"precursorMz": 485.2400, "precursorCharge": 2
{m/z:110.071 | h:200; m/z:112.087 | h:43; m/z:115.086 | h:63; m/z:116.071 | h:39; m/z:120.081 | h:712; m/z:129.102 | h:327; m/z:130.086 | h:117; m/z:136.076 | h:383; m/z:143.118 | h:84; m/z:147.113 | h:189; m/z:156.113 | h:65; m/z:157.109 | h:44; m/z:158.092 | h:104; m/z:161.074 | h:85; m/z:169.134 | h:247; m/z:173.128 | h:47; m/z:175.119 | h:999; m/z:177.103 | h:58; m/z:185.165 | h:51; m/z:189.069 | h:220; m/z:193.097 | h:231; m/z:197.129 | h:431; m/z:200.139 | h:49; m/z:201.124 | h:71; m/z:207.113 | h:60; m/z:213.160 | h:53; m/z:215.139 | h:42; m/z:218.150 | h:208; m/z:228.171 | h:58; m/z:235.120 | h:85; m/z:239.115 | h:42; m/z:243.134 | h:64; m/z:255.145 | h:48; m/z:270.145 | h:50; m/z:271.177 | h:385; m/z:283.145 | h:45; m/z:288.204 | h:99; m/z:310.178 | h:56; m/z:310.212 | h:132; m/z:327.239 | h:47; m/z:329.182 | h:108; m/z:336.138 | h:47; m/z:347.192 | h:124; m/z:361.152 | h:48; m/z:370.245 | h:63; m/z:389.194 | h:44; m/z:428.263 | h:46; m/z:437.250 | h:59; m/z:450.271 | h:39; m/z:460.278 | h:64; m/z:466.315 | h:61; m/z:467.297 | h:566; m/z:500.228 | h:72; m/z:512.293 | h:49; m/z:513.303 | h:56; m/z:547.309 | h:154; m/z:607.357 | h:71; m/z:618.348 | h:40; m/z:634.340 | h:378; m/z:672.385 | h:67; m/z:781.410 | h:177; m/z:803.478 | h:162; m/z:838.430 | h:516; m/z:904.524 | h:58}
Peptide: MGFSSIEAK, confident
Molecular formula: C42H68N10O14S | Calculated mass: 968.4637 Da | Intensity explained: 38% | Bond coverage: 8 of 8 | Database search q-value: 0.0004 | Residues whose order the peaks leave open: none
Ions assigned: 120.081 Imm-F | 129.102 y1-H2O | 130.086 y1-NH3 | 147.113 y1 | 161.074 a2 | 189.069 b2 | 200.139 y2-H2O | 201.124 y2-NH3 | 218.150 y2 | 329.182 y3-H2O | 336.138 b3 | 347.192 y3 | 460.278 y4 | 547.309 y5 | 634.340 y6 | 781.410 y7 | 838.430 y8
Probable co-eluting peptide: GYPPHTPVAVVYR/3 at m/z 485.93, with 175.119 y1 | 437.250 y3 | 607.357 y5 | 803.478 y7 | 904.524 y8

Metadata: Proteolytic enzyme: trypsin. The instrument was Orbitrap Exploris 480, and the fragmentation method was HCD.